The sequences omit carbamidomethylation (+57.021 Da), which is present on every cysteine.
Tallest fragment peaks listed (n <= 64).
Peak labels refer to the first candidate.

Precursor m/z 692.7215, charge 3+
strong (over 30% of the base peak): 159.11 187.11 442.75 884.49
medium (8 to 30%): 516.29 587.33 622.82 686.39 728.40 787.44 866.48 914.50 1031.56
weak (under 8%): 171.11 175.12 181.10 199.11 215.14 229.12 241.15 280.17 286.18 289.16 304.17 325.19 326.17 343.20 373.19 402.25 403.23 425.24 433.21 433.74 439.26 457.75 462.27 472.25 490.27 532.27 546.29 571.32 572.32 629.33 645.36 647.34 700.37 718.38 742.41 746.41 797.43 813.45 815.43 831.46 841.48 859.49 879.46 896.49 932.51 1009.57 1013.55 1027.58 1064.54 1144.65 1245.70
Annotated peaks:
y1 175.12
y2 289.16
y3 402.25
y4 516.29
y5 587.33
y6 686.39
y7 787.44
y8 884.49
y8++ 442.75
y9 1031.56
y10 1144.65
y11 1245.70
b2 187.11
b3 286.18
b4 343.20
b5 490.27
b7 718.38
b8 831.46
b9 932.51
y8-H2O 866.48
y8-H2O++ 433.74
y9-H2O 1013.55
b4-H2O 325.19
b5-H2O 472.25
b6-H2O 571.32
b7-H2O 700.37
b8-H2O 813.45
b9-H2O 914.50
b10-H2O 1027.58
a2 159.11
a5 462.27
int(VA) 171.11
int(PT-H2O) 181.10
int(PT) 199.11
int(LT) 215.14
int(VE) 229.12
int(VGF) 304.17
int(VVGF) 403.23
int(GFVE) 433.21
Candidate sequences:
- SVVGFVELTIFPTVANLNR 0.99
Mass error: +0.6 ppm
Share of listed intensity explained: 83%
Bond coverage: 16 of 18
Taxon: Homo sapiens
Order not shown by the fragments: S1-V2, V6-E7

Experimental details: Species of origin: Homo sapiens. Sample conditions: strain: U2OS; treatment: hydroxyurea; time: 24 h; extract: His10-SUMO-2 conjugate purification (denaturing). The digest was prepared with trypsin. Precursors were fragmented using HCD.